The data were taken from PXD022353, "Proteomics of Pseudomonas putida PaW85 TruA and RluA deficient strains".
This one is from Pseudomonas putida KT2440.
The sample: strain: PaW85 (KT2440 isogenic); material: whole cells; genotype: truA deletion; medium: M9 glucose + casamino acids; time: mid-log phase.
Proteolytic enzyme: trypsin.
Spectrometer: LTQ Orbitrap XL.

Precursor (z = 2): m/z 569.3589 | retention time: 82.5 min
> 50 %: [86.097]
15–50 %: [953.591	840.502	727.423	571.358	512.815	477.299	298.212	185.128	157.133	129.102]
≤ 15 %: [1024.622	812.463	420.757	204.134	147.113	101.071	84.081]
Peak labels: y1 at 147.113, y2 at 204.134, y7 at 727.423, y8 at 840.502, y8²⁺ at 420.757, y9 at 953.591, y9²⁺ at 477.299, y10 at 1024.622, y10²⁺ at 512.815, b2 at 185.128, b3 at 298.212, y1-H2O at 129.102, a2 at 157.133, immonium K-NH3 at 84.081, immonium L/I at 86.097
What it could be: {"IAIIGRPNVGK": "99%"}
Chemical formula: C51H92N16O13
Precursor mass error: +0.2 ppm
Bond coverage: 6 of 10
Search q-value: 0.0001
Protein match: GTPase Der (der, Q88PJ3)
Protein's organism: Pseudomonas putida